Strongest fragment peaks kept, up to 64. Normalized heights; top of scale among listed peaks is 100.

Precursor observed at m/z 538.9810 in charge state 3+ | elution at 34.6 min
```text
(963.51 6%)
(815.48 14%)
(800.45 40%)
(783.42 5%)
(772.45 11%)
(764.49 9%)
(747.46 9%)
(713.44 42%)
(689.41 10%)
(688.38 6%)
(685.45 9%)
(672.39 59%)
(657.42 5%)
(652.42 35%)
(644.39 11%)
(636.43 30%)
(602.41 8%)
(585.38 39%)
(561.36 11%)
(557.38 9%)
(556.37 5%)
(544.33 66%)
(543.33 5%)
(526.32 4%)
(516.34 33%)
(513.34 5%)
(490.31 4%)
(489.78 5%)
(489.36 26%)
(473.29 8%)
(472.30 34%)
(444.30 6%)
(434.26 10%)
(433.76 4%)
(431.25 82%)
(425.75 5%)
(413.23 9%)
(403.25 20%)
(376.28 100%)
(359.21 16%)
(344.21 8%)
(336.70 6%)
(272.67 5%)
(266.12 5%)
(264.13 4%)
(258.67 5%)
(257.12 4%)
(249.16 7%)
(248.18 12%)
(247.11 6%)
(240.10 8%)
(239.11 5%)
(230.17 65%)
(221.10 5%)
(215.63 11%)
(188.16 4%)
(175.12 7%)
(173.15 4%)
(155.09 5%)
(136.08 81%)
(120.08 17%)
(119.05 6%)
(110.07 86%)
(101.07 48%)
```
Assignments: {"y1 +K[TMT6plex]": 376.28, "y3 +IY": 652.42, "y4 +Y": 815.48, "b2 +[TMT6plex]-GG": 344.21, "b3 +S": 431.25, "b4 +I": 544.33, "b5 +Q": 672.39, "b6 +Q": 800.45, "b7 +Y": 963.51, "b3-18": 413.23, "b4-18": 526.32, "b6-17": 783.42, "a3": 403.25, "a4": 516.34, "a5": 644.39, "a6": 772.45, "int. QQ": 257.12, "immonium Q": 101.07, "immonium Y": 136.08, "cleaved tag": 230.17}
Leading candidate: [TMT6plex]-GGSIQQYIYK[TMT6plex]
ID confidence: 0.95
Modified residues: a TMT 6/10/11-plex tag on the N-terminus and a TMT 6/10/11-plex tag on K10
Molecular formula: C69[13C]8H121N15[15N]2O20
Monoisotopic mass: 1613.9183 Da
Precursor mass error: +1.8 ppm
Backbone bonds with an ion: 7 of 9
Protein: Proteoglycan 4 (PRG4, Q92954)
Location: 1265-1274
Protein's organism: Homo sapiens
Neutral mass: 1613.921 Da

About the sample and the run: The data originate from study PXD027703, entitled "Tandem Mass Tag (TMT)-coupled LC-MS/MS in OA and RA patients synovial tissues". The sample derives from Homo sapiens. Cleaved with trypsin. Recorded with HCD fragmentation (instrument: Q Exactive).